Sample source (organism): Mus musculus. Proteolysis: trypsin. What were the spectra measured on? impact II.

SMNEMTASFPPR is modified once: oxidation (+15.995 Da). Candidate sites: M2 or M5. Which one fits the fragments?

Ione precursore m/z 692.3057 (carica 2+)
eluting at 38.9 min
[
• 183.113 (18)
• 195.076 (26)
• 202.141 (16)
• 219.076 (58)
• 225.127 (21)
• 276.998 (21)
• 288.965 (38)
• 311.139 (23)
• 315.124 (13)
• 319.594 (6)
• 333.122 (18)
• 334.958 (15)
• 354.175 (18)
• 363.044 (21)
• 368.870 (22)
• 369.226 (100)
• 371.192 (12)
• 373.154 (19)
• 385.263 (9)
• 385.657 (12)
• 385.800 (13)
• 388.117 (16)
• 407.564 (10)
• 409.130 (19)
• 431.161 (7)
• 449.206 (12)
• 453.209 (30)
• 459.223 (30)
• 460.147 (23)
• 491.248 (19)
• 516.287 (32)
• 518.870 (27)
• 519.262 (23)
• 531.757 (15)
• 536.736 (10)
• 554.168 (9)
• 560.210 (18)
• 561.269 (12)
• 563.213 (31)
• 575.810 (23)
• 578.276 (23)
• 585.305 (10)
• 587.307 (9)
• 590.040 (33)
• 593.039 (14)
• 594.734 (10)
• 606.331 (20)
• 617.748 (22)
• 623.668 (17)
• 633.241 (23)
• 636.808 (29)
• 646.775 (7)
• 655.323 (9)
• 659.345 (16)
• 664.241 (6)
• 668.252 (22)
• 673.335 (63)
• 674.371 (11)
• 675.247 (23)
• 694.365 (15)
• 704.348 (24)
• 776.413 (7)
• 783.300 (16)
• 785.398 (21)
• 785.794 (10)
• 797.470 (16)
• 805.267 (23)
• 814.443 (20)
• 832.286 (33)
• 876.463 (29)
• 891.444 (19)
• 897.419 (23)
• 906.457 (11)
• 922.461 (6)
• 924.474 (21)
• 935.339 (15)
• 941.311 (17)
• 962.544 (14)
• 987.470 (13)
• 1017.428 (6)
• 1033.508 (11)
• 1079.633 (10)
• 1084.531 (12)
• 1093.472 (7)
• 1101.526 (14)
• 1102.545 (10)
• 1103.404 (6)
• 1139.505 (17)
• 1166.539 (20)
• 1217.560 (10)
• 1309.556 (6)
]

The modification resides on M5; written in full, SMNEM[+15.9949]TASFPPR. It is M5, and not M2, that fits b_2 at 219.076, b_3 at 333.122 and y_8 at 922.461.

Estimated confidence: very high
Assigned peaks: 219.076 b_2, 333.122 b_3, 369.226 y_3, 453.209 y_8-NH3 2+, 516.287 y_4, 585.305 y_5-H2O, 674.371 y_6, 922.461 y_8